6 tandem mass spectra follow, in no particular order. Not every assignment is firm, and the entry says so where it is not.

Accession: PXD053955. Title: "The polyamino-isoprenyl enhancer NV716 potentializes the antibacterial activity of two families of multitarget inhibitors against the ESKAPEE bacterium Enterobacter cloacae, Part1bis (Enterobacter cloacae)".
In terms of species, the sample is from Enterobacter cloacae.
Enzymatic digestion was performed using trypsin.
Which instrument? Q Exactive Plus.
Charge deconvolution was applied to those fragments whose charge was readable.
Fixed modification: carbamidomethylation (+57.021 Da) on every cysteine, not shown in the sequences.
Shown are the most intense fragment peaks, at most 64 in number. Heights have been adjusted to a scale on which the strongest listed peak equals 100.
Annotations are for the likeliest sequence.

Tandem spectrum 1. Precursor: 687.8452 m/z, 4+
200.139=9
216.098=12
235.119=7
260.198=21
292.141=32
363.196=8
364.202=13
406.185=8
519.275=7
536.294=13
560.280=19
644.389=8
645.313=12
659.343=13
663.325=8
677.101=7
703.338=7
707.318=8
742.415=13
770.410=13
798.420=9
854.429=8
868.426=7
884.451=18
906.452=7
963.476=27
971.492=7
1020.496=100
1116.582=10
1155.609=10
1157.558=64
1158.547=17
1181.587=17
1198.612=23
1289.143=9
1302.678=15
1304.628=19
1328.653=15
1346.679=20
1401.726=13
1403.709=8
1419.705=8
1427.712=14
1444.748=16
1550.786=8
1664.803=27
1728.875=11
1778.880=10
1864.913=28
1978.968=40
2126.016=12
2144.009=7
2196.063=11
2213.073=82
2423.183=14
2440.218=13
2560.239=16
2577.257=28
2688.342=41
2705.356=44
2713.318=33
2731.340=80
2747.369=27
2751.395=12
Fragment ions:
260.198 y2 +IK
906.452 y9
963.476 y10 +G
1020.496 y11 +G
1157.558 y12 +H
1304.628 y13 +F
1403.709 y14 +V
1550.786 y15 +F
1664.803 y16 +N
1864.913 y18 +SL
1978.968 y19 +N
2213.073 y21 +PH
2440.218 y23 +NL
2577.257 y24 +H
1289.143 y24^2
536.294 b4
770.410 b6 +PH
884.451 b7 +N
971.492 b8 +S
1198.612 b10 +LN
1444.748 b12 +FV
1728.875 b14 +FH
2196.063 y21-NH3
2423.183 y23-NH3
2560.239 y24-NH3
292.141 b2-NH3
406.185 b3-NH3
519.275 b4-NH3
1181.587 b10-NH3
1328.653 b11-NH3
1427.712 b12-NH3
2144.009 b20-NH3
742.415 a6
235.119 internal PH
663.325 internal PHNSLN
First choice: [Carbamyl]-KHNLPHNSLNFVFHGGSGSSAQEIK
Confidence: 75%
Other candidates: K[Carbamyl]HNLPHNSLNFVFHGGSGSSAQEIK 15%

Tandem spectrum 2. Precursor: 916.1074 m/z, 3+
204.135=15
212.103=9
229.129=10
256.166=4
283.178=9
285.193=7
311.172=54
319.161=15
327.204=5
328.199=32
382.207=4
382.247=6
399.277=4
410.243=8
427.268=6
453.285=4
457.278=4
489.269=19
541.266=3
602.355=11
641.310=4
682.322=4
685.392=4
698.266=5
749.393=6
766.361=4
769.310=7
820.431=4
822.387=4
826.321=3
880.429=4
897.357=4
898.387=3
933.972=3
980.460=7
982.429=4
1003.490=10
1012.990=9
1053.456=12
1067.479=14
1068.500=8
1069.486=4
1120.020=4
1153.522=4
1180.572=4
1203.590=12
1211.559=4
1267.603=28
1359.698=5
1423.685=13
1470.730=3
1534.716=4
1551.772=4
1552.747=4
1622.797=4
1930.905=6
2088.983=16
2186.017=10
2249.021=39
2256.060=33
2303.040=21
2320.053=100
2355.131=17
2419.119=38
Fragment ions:
204.135 y2 +GK
319.161 y3 +D
489.269 y5 +GI
602.355 y6 +L
749.393 y7 +M[Oxidation]
820.431 y8 +A
980.460 y9 +C
1067.479 y10 +S
1180.572 y11 +L
1267.603 y12 +S
1423.685 y14 +GV
1551.772 y15 +Q
1622.797 y16 +A
880.429 y17^2 +H
1930.905 y19 +GN
2088.983 y21 +SA
2249.021 y22 +C
2320.053 y23 +A
2419.119 y24 +V
229.129 b2 +K[Carbamyl]G
328.199 b3 +V
427.268 b4 +V
685.392 y7-CH4SO
1003.490 y10-CH4SO
1359.698 y14-CH4SO
1534.716 y15-NH3
2256.060 y23-CH4SO
2303.040 y23-NH3
2355.131 y24-CH4SO
212.103 b2-NH3
311.172 b3-NH3
410.243 b4-NH3
641.310 b6-NH3
682.322 b14-NH3^2
256.166 internal GVV
327.204 internal GVVA
First choice: K[Carbamyl]GVVACSAGNHAQGVSLSCAM[Oxidation]LGIDGK
Confidence: 85%
Other candidates: none

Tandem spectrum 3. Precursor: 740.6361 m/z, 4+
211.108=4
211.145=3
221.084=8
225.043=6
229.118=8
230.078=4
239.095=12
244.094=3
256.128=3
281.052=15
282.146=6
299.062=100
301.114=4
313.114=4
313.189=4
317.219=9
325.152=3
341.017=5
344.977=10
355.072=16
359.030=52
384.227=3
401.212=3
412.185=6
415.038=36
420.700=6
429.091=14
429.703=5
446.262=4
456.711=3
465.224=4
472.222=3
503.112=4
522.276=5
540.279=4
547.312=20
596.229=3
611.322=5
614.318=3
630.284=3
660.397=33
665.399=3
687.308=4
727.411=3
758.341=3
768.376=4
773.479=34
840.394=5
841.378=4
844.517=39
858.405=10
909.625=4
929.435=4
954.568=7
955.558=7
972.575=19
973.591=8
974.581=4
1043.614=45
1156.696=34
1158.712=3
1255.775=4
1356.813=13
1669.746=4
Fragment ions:
317.219 y3 +GLK
446.262 y4 +E
547.312 y5 +T
660.397 y6 +I
773.479 y7 +I
844.517 y8 +A
972.575 y9 +Q
1043.614 y10 +A
1156.696 y11 +L
1255.775 y12 +V
1356.813 y13 +T
229.118 b2 +EV
858.405 b8
429.703 b8^2
929.435 b9 +A
465.224 b9^2
954.568 y9-H2O
955.558 y9-NH3
211.108 b2-H2O
282.146 b3-H2O
540.279 b5-H2O
611.322 b6-H2O
840.394 b8-H2O
841.378 b8-NH3
420.700 b8-H2O^2
456.711 b9-NH3^2
758.341 b16-NH3^2
230.078 internal ND
244.094 internal AGD
301.114 internal AND
313.189 internal LAQ
384.227 internal LAQA
First choice: EVASK[Carbamyl]ANDAAGDGTTTATVLAQAIITEGLK
Confidence: 35%
Other candidates: none

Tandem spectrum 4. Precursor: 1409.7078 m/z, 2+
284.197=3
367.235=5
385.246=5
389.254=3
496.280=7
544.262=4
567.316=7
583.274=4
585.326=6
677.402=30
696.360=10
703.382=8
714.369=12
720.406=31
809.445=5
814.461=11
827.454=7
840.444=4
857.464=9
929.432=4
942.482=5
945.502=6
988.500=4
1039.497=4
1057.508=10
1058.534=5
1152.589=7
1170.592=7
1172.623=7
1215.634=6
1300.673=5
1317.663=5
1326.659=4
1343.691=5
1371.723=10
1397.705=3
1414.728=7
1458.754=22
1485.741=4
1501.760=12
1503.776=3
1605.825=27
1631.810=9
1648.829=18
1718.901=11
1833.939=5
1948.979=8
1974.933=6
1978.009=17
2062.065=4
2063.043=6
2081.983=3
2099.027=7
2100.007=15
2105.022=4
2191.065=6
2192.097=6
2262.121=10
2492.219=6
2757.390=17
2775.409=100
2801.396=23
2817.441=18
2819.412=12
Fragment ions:
389.254 y3 +K[Carbamyl]AK
720.406 y6 +PAY
857.464 y7 +H
988.500 y8 +M
1215.634 y10 +NL
1343.691 y11 +Q
1414.728 y12 +A
1501.760 y13 +S
1648.829 y14 +F
284.197 b3 +GLL
385.246 b4 +T
585.326 b6 +EA
714.369 b7 +E
827.454 b8 +L
942.482 b9 +D
1057.508 b10 +D
1170.592 b11 +I
1317.663 b12 +F
2099.027 b19
703.382 y6-NH3
840.444 y7-NH3
1326.659 y11-NH3
1397.705 y12-NH3
1631.810 y14-NH3
1974.933 y17-NH3
367.235 b4-H2O
496.280 b5-H2O
567.316 b6-H2O
696.360 b7-H2O
809.445 b8-H2O
1039.497 b10-H2O
1152.589 b11-H2O
2081.983 b19-NH3
First choice: GLLTEAELDDIFSAQNLMHPAYK[Carbamyl]AK
Confidence: 90%
Other candidates: none

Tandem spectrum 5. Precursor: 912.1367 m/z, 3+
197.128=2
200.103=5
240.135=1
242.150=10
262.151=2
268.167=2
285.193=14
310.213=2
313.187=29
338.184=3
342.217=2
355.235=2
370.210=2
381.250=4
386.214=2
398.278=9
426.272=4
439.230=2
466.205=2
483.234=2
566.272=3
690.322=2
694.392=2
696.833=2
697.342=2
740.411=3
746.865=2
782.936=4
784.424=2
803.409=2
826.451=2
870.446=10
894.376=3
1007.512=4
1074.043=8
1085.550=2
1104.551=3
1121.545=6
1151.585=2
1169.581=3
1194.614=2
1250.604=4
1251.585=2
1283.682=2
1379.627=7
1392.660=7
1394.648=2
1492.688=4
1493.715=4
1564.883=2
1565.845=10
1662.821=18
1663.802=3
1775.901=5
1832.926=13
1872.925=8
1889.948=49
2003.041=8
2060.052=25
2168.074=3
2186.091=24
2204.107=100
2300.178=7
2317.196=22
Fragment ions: none
First choice: unidentified

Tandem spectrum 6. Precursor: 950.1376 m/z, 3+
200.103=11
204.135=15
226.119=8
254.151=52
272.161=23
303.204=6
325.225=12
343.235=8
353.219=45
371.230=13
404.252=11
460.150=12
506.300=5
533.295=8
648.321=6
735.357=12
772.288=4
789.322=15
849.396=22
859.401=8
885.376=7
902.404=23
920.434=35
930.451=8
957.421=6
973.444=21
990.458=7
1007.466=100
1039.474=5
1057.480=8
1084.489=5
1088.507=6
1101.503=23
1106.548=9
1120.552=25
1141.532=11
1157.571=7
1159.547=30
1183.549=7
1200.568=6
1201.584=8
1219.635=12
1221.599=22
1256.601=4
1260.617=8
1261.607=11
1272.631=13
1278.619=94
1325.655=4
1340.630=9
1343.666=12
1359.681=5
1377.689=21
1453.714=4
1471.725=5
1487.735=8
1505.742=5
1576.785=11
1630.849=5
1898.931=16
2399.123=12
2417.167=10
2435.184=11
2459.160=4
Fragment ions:
204.135 y2 +GK
303.204 y3 +V
404.252 y4 +T
533.295 y5 +E
648.321 y6 +D
735.357 y7 +S
849.396 y8 +N
920.434 y9 +A
1007.466 y10 +S
1120.552 y11 +I
1221.599 y12 +T
1278.619 y13 +G
1377.689 y14 +V
1505.742 y15 +Q
1576.785 y16 +A
272.161 b3 +ALS
371.230 b4 +V
1088.507 b10
1159.547 b11 +A
1272.631 b12 +I
1343.666 b13 +A
1471.725 b14 +Q
1260.617 y13-H2O
1359.681 y14-H2O
1487.735 y15-H2O
254.151 b3-H2O
353.219 b4-H2O
1141.532 b11-H2O
1325.655 b13-H2O
1453.714 b14-H2O
343.235 a4
200.103 internal AQ
460.150 internal PCSD
First choice: ALSVPCSDSK[Carbamyl]AIAQVGTISANSDETVGK
Confidence: 90%
Other candidates: none